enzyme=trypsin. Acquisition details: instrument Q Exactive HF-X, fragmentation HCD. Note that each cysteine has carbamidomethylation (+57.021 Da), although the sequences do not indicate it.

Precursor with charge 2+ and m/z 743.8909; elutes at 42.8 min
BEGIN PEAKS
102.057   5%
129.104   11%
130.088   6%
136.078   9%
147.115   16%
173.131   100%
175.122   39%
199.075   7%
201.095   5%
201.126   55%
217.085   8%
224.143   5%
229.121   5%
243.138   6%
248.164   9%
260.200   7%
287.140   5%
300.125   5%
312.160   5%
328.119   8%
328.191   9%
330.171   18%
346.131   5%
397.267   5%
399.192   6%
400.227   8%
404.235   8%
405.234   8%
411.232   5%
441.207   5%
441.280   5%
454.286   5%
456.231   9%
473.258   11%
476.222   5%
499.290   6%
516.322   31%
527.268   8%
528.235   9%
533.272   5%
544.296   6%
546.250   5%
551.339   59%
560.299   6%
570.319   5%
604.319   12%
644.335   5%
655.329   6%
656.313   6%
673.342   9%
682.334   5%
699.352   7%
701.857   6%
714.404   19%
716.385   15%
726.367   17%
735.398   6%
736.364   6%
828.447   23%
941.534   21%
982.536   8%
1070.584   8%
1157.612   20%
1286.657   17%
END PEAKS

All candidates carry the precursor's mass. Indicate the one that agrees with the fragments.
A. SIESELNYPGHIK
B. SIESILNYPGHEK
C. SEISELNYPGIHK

SIESELNYPGHIK, option A.

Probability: 99%
Explained peaks: imm. E 102.057; y1-H2O 129.104; y1-NH3 130.088; imm. Y 136.078; y1 147.115; a2 173.131; int(ES-H2O) 199.075; b2 201.126; int(ES) 217.085; int(IE) 243.138; y2 260.200; b3-H2O 312.160; int(ESE-H2O) 328.119; b3 330.171; int(ESE) 346.131; b4-H2O 399.192; y4 454.286; b5-H2O 528.235; b5 546.250; y5 551.339; y6 714.404; y7 828.447; y8 941.534; y9 1070.584; y10 1157.612; y11 1286.657